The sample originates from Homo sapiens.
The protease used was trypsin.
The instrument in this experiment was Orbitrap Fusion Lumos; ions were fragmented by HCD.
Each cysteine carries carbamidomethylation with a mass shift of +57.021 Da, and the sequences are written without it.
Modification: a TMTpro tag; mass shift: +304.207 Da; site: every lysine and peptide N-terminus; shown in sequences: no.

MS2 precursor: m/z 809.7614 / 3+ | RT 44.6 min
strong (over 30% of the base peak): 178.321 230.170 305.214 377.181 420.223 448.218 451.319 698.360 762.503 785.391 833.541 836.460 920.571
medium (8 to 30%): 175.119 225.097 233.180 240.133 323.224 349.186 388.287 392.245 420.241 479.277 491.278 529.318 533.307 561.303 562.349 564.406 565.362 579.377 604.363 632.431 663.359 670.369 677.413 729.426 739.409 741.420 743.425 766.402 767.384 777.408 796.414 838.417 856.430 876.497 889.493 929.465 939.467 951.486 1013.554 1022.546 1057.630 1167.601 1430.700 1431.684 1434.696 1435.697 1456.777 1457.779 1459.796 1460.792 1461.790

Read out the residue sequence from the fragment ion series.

Precursor at m/z 809.7614 and 3+, hence neutral mass 2426.262 Da.

With water plus a proton (19.018) as the starting point, the y ladder from the C-terminus reads:
y1 451.319: +432.301 = K(+304.21)
y2 579.377: +128.058 = Q
y3 739.409: +160.032 = C(+57.02)
y4 836.460: +97.051 = P
y5 951.486: +115.026 = D
The last y ion falls 1475.78 short of MH+, which corresponds to an open gap

b series from the N-terminal end, starting value H+ (1.007):
b1 392.245: +391.238 = S with the terminal +304.21
b2 479.277: +87.032 = S
b4 766.402: +287.125 = tentatively M + R, or T + W, order unknown
b5 929.465: +163.063 = Y

b 929.465 plus y 951.486 differs from the neutral mass plus two protons by 547.33 = tentatively D + K(+304.21), order unknown

What the steps support is SS{287.125}Y{547.33}DPCQK; they leave the rest open.

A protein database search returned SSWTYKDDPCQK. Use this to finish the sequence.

287.125 = WT (calculated 287.127)
547.33 = K(+304.21)D (calculated 547.329)
Calculated mass 2426.272 Da; observed 2426.262 Da.

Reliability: confident
Labelled peaks: 836.46 -> y4, 451.32 -> y1, 305.21 -> whole tag, 796.41 -> b8^2, 766.40 -> b4, 392.25 -> b1, 579.38 -> y2, 951.49 -> y5, 739.41 -> y3, 479.28 -> b2, 562.35 -> y2-NH3, 663.36 -> int(KDD), 929.47 -> b5